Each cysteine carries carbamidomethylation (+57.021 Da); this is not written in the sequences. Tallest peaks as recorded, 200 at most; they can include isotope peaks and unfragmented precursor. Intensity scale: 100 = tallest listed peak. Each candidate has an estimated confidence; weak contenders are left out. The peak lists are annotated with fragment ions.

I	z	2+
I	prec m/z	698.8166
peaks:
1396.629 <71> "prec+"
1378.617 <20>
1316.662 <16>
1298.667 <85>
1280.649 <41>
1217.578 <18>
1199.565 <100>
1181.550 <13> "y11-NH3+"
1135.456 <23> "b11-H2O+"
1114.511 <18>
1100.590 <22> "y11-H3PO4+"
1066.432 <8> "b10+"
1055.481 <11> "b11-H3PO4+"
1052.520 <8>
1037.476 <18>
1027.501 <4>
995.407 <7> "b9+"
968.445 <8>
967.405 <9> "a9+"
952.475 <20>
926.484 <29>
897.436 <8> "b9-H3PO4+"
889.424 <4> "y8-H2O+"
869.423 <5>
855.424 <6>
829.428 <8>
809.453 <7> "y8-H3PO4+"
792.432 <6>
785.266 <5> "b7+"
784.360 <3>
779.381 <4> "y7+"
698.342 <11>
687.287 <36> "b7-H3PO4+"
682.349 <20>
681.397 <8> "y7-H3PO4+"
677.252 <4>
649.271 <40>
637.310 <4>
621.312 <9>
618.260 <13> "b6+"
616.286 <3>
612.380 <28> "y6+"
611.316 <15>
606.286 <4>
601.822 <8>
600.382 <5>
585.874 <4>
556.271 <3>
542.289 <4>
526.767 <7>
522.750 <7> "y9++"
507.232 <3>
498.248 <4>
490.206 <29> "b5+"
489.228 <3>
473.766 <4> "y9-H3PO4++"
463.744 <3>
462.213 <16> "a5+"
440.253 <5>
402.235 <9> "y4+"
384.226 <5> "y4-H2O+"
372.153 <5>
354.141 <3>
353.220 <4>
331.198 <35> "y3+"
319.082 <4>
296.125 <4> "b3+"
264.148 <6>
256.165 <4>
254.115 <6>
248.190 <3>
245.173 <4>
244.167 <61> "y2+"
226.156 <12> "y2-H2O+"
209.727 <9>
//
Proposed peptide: (-17.03)-QSPGHQS(+79.97)PLASPK
Confidence in the match: 99%
PTMs: cyclisation to pyroglutamate on the N-terminus and phosphorylation on S7 | Monoisotopic mass: 1395.6184 Da | Mass error: +0.2 ppm | Share of listed intensity explained: 42% | Backbone bonds with an ion: 8 of 12 | Protein match: Zinc finger protein 687 (ZNF687, Q8N1G0) | Residues: 265-277 | Precursor neutral mass: 1395.619 Da | Stretches of unproven order: Q1-P3, P8-L9, P12-K13

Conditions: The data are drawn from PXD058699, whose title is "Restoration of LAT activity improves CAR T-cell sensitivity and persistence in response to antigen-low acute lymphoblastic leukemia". This one is from Homo sapiens. Digestion protease: trypsin. The instrument used was Q Exactive HF-X. Processing: isotope clusters collapsed and converted to charge 1; other peaks left as measured.